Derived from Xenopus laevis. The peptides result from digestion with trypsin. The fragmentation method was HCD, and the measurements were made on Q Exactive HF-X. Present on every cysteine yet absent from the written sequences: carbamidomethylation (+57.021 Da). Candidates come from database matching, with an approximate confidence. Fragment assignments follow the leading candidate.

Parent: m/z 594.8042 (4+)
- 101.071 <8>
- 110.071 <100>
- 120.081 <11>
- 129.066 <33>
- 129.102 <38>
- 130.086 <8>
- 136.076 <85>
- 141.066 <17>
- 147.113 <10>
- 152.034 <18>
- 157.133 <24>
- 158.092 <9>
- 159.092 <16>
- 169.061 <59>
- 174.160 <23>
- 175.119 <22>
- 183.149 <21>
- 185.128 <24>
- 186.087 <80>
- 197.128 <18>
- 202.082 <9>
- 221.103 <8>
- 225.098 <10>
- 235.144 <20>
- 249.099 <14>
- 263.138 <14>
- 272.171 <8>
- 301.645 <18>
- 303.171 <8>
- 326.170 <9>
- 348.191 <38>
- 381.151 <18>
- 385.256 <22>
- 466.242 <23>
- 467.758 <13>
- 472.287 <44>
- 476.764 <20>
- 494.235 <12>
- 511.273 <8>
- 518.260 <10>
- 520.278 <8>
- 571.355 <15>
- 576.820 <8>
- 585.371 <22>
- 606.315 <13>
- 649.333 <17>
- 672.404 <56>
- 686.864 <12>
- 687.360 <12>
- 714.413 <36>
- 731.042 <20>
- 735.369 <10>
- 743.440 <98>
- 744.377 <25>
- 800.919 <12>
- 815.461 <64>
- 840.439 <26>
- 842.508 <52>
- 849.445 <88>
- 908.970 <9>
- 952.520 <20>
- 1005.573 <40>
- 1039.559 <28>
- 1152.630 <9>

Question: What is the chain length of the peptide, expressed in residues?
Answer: 21 residues.

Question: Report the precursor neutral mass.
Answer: It comes to 2375.188 Da, via (m/z − 1.00728) × 4.

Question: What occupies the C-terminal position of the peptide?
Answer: R, that is, arginine.

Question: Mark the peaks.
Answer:
101.071,imm Q
110.071,imm H
136.076,imm Y
158.092,a2
169.061,b2-NH3
175.119,y1
186.087,b2
225.098,internal-SH
326.170,internal-PID
381.151,internal-DQH
385.256,y3
467.758,y8-H2O^2
472.287,y4
476.764,y8^2
494.235,internal-LDQH
511.273,y9-H2O^2
520.278,y9^2
576.820,y10^2
585.371,y5
686.864,y12^2
687.360,y12^2 isotope
714.413,y6
731.042,y19^3
735.369,y13-H2O^2
744.377,y13^2
800.919,y14^2
815.461,y7
840.439,y15-H2O^2
849.445,y15^2
908.970,y16-H2O^2
952.520,y8
1039.559,y9
1152.630,y10

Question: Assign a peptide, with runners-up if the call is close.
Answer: GQLDQHPIDGYLSHTELSPLR
Match confidence: near certain